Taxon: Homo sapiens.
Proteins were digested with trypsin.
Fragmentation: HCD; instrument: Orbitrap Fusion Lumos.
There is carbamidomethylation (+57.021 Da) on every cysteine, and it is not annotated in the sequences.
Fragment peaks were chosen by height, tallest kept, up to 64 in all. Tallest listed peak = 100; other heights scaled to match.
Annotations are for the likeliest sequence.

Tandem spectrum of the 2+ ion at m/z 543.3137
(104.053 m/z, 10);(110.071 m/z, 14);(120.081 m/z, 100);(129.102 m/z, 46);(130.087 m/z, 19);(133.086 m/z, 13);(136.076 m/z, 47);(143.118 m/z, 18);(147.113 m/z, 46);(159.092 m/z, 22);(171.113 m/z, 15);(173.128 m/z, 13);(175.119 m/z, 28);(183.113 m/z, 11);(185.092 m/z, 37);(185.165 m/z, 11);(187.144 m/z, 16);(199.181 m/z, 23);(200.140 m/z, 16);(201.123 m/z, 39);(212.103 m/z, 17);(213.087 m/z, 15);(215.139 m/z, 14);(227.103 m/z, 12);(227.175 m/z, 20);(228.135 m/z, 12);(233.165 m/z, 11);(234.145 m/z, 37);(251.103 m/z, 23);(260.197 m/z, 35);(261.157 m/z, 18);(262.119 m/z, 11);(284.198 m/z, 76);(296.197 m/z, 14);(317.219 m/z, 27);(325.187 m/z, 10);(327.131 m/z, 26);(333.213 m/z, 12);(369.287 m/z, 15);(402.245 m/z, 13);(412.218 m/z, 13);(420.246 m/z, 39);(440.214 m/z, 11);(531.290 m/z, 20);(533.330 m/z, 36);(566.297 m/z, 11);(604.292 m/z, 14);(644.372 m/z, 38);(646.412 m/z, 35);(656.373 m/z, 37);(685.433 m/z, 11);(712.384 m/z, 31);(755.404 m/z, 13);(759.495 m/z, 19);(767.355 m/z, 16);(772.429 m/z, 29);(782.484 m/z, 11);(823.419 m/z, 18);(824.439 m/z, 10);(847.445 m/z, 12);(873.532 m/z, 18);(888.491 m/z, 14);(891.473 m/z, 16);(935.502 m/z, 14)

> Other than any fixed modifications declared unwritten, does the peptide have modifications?
Modifications to report: none.

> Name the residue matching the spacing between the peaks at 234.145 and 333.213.
gap=99.068; residue=valine (V); residue mass=99.068

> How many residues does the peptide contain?
Residue count: 10.

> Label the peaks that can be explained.
- y1 +K, 147.113
- y2 +S, 234.145
- y3 +V, 333.213
- y4 +S, 420.246
- y5 +L, 533.330
- y6 +L, 646.412
- y7 +L, 759.495
- b2 +DP, 213.087
- b3 +N, 327.131
- b4 +L, 440.214
- y1-H2O, 129.102
- y1-NH3, 130.087
- a2, 185.092
- a4, 412.218
- internal PNL, 325.187

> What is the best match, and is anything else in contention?
1. DPNLLLSVSK (prob. 99%)

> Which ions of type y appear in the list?
y1, y2, y3, y4, y5, y6 and y7.

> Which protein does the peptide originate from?
Polycomb protein EED (EED, O75530), residues 202 to 211.